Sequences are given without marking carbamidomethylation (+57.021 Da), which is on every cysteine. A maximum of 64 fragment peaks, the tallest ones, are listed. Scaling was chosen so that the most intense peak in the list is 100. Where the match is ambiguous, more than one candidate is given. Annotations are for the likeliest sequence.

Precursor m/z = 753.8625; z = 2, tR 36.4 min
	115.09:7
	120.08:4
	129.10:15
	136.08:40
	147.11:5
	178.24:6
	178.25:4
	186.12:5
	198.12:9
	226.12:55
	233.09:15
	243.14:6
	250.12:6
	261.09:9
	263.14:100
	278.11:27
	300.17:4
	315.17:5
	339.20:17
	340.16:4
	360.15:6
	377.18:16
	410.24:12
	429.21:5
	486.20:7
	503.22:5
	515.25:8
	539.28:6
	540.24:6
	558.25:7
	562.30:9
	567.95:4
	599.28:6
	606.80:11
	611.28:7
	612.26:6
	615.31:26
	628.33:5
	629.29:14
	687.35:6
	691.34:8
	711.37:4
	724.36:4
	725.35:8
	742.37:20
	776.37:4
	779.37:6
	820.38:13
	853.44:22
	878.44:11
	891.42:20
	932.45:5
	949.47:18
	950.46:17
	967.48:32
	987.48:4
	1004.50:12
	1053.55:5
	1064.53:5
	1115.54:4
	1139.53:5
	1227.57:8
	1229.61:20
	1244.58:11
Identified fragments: 263.14 y2+ +PF, 377.18 y3+ +N, 562.30 y5+ +GK, 691.34 y6+ +E, 820.38 y7+ +E, 891.42 y8+ +A, 1004.50 y9+ +L, 1229.61 y11+ +PQ, 615.31 y11++, 278.11 b2+ +YN, 503.22 b4+ +PQ, 687.35 b6+ +LA, 1244.58 b11+, 360.15 y3-NH3+, 987.48 y9-NH3+, 1115.54 y10-NH3+, 606.80 y11-NH3++, 261.09 b2-NH3+, 486.20 b4-NH3+, 599.28 b5-NH3+, 1227.57 b11-NH3+, 250.12 a2+, 186.12 internal-GK, 198.12 internal-PQ-CO, 226.12 internal-PQ, 243.14 internal-KN, 300.17 internal-GKN, 315.17 internal-EGK, 339.20 internal-PQL, 340.16 internal-NPQ, 410.24 internal-PQLA, 429.21 internal-EGKN, 539.28 internal-PQLAE, 120.08 imm. F, 136.08 imm. Y
Peptide matches:
1. YNPQLAEEGKNPF	0.99
Chemical formula: C68H99N17O22 | Calculated monoisotopic mass: 1505.7151 Da | Matched intensity: 65% | Bonds covered: 8 of 12 | Termini: one end was not made by the enzyme

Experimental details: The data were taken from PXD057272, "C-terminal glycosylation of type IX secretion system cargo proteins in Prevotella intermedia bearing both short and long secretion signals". The sample was prepared from Prevotella intermedia ATCC 25611 = DSM 20706. Sample conditions: strain: ATCC 25611; medium: brain-heart infusion and tryptic soy broth with hemin, vitamin K and cysteine; time: 24 h growth. Enzyme used for proteolysis: trypsin. The fragmentation method was HCD, and the measurements were made on Orbitrap Fusion Lumos.